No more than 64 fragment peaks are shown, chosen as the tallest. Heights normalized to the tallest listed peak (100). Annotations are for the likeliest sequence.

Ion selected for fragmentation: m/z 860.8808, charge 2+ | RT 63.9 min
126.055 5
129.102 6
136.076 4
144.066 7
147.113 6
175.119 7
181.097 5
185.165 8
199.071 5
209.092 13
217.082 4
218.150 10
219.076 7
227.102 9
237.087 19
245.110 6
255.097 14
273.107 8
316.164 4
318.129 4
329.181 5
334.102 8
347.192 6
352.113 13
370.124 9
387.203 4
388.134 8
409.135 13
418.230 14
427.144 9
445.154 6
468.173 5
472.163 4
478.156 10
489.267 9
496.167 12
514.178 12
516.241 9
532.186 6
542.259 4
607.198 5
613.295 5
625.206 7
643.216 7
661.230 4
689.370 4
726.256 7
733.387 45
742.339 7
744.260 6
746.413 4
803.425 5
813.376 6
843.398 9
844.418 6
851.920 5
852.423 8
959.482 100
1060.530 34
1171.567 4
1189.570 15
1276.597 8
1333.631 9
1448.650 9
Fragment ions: 147.113: y1 +K, 218.150: y2 +A, 347.192: y3 +E, 418.230: y4 +A, 489.267: y5 +A, 733.387: y7 +PF, 959.482: y9 +PE, 1060.530: y10 +T, 1189.570: y11 +E, 1276.597: y12 +S, 1333.631: y13 +G, 1448.650: y14 +D, 273.107: b2 +[Acetyl]-ET, 388.134: b3 +D, 445.154: b4 +G, 532.186: b5 +S, 661.230: b6 +E, 129.102: y1-H2O, 329.181: y3-H2O, 844.418: y8-H2O, 1171.567: y11-H2O, 255.097: b2-H2O, 370.124: b3-H2O, 427.144: b4-H2O, 514.178: b5-H2O, 643.216: b6-H2O, 744.260: b7-H2O, 144.066: a1, 245.110: a2, 199.071: int(TD-H2O), 209.092: int(PE-H2O), 217.082: int(TD), 227.102: int(PE), 316.164: int(PFA), 318.129: int(SET), 387.203: int(PFAA), 516.241: int(PFAAE), 542.259: int(PEPFA), 613.295: int(PEPFAA)
Plausible peptides:
  [Acetyl]-ETDGSETPEPFAAEAK (confidence 80%)
Neutral mass: 1719.747 Da

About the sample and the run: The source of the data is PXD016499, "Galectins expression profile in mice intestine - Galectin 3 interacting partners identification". The sample was sourced from Mus musculus. The sample: strain: C57BL/6; material: jejunum enterocytes. Digestion protease: trypsin. Tandem mass spectra were obtained by HCD.